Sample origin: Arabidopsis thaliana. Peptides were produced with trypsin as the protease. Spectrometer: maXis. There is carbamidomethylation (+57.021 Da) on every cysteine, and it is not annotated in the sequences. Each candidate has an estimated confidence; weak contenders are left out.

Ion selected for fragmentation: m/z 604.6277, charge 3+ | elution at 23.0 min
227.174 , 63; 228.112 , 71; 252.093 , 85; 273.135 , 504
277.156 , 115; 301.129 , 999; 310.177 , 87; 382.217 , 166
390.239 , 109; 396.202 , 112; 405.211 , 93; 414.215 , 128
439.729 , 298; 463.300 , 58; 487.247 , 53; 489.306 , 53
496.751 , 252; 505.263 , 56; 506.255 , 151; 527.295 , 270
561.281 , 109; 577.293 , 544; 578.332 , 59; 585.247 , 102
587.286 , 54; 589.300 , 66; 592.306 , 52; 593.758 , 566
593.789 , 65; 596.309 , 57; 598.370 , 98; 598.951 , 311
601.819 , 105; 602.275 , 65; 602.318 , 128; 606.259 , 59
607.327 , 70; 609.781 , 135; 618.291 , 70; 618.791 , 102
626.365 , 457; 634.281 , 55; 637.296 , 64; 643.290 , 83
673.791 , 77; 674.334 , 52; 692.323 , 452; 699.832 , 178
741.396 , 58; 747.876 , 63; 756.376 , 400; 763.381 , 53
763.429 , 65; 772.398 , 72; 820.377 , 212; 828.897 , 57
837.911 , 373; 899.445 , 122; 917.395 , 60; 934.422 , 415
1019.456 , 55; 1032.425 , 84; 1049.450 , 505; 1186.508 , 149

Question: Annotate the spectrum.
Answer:
405.211 y3 +TER
506.255 y4 +T
577.293 y5 +A
692.323 y6 +D
820.377 y7 +Q
934.422 y8 +N
1049.450 y9 +D
1186.508 y10 +H
593.758 y10++
643.290 y11++ +V
699.832 y12++ +L
756.376 y13++ +L
837.911 y14++ +Y
301.129 b2 +HY
414.215 b3 +L
527.295 b4 +L
626.365 b5 +V
763.429 b6 +H
382.217 b6++
439.729 b7++ +D
496.751 b8++ +N
618.291 b10++ +QD
917.395 y8-NH3
1032.425 y9-NH3
585.247 y10-NH3++
634.281 y11-H2O++
828.897 y14-H2O++
396.202 b3-H2O
609.781 b10-NH3++
273.135 a2
598.370 a5
598.951 parent-NH3+++
227.174 LL internal
277.156 YL internal
390.239 YLL internal
463.300 LLVH internal
489.306 YLLV internal
618.791 b10++ M+1

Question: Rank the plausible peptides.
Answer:
1. HYLLVHDNQDATTER (near certain, 99%)

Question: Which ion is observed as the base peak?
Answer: Ion b2 is the peak at m/z 301.129: the first 2 residues (HY), charge 1+.

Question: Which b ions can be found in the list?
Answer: b2, b3, b4, b5, b6, b7, b8 and b10.

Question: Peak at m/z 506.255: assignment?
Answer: m/z 506.255 corresponds to y4, i.e. the last 4 residues (TTER), charge 1+.

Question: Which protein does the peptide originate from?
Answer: Tetratricopeptide repeat (TPR)-like superfamily protein (TRAPPC8, F4KCR0), residues 192 to 206 (shared; other genes: 4).